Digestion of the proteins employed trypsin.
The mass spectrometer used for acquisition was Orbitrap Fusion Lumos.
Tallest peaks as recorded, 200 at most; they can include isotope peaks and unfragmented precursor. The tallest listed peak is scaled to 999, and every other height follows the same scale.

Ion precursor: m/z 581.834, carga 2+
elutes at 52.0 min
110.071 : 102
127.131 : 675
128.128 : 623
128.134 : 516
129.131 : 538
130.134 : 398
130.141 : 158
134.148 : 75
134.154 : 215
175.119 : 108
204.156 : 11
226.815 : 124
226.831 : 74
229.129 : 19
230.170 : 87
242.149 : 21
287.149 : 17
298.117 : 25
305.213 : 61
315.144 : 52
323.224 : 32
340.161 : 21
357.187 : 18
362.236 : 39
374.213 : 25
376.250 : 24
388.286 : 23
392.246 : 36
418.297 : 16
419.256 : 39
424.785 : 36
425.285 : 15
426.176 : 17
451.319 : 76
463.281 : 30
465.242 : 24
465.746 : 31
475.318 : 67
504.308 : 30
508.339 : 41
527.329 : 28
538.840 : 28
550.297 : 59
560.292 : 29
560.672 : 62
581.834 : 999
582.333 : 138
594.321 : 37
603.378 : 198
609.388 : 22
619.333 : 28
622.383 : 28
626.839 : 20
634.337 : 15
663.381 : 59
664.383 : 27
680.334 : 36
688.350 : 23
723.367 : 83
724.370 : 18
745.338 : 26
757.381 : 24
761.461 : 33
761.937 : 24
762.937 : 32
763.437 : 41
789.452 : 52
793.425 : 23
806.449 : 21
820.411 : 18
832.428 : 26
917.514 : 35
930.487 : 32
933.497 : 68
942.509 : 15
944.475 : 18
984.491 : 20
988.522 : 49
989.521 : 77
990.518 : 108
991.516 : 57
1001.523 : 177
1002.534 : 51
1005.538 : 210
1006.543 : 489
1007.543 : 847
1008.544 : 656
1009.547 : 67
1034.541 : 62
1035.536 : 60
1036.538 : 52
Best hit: [+304.2071]-GLQWQAR [90%]
Molecular formula: C46[13C]7H84N14[15N]2O13 | Explained intensity: 51% | Cleavages seen: 6 of 6 | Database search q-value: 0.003 | Neutral mass: 1161.653 Da | Order not fixed by the main ion series: none
Annotated peaks: 127.131 [tag reporter], 128.128 [tag reporter], 128.134 [tag reporter], 129.131 [tag reporter], 130.134 [tag reporter], 130.141 [tag reporter], 134.148 [tag reporter], 134.154 [tag reporter], 175.119 [y1], 229.129 [y2-NH3], 305.213 [cleaved tag], 357.187 [y3-NH3], 362.236 [b1], 374.213 [y3], 475.318 [b2], 560.292 [y4], 581.834 [precursor++], 582.333 [precursor++ M+1], 603.378 [b3], 688.350 [y5], 761.461 [a4], 789.452 [b4], 917.514 [b5]